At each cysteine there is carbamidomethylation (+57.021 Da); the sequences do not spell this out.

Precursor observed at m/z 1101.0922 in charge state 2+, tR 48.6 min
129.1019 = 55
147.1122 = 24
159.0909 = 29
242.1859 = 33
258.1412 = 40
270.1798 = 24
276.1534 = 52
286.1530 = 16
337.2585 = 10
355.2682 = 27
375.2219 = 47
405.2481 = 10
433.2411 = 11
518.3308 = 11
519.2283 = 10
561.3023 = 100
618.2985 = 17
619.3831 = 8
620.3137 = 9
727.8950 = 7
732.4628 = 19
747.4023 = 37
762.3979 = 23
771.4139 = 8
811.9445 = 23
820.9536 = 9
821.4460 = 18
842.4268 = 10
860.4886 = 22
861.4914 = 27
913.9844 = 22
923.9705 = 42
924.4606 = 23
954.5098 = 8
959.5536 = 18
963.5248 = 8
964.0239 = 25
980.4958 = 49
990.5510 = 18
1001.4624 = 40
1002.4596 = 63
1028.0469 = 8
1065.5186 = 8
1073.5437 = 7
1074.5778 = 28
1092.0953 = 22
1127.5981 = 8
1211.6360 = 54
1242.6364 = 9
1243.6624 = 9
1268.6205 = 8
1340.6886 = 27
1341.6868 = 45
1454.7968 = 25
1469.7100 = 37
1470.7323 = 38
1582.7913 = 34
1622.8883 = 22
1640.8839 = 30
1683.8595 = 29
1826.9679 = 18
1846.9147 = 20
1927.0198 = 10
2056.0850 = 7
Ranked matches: {"IKIYTLEEHDVLSVWVEK": "firm, 99%"}
Theoretical neutral mass: 2200.1780 Da
Share of listed intensity explained: 79%
Source protein: Acetyl-coenzyme A thioesterase (ACOT12, Q8WYK0)
Organism: Homo sapiens
Ion assignments: {"147.1122": "y1", "276.1534": "y2", "375.2219": "y3", "561.3023": "y4", "747.4023": "y6", "860.4886": "y7", "959.5536": "y8", "1074.5778": "y9", "1211.6360": "y10", "1340.6886": "y11", "1469.7100": "y12", "1582.7913": "y13", "1683.8595": "y14", "842.4268": "y14 2+", "1846.9147": "y15", "923.9705": "y15 2+", "980.4958": "y16 2+", "242.1859": "b2", "355.2682": "b3", "518.3308": "b4", "619.3831": "b5", "732.4628": "b6", "861.4914": "b7", "990.5510": "b8", "1127.5981": "b9", "1242.6364": "b10", "1341.6868": "b11", "1454.7968": "b12", "727.8950": "b12 2+", "771.4139": "b13 2+", "1640.8839": "b14", "820.9536": "b14 2+", "1826.9679": "b15", "913.9844": "b15 2+", "963.5248": "b16 2+", "1028.0469": "b17 2+", "129.1019": "y1-H2O", "258.1412": "y2-H2O", "337.2585": "b3-H2O", "762.3979": "b13-H2O 2+", "1622.8883": "b14-H2O", "811.9445": "b14-H2O 2+", "954.5098": "b16-H2O 2+", "1092.0953": "precursor-H2O 2+", "286.1530": "internal VW", "405.2481": "internal KIY", "159.0909": "W immonium"}

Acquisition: This sample is of Homo sapiens origin. Protease used: trypsin. The fragmentation method was HCD.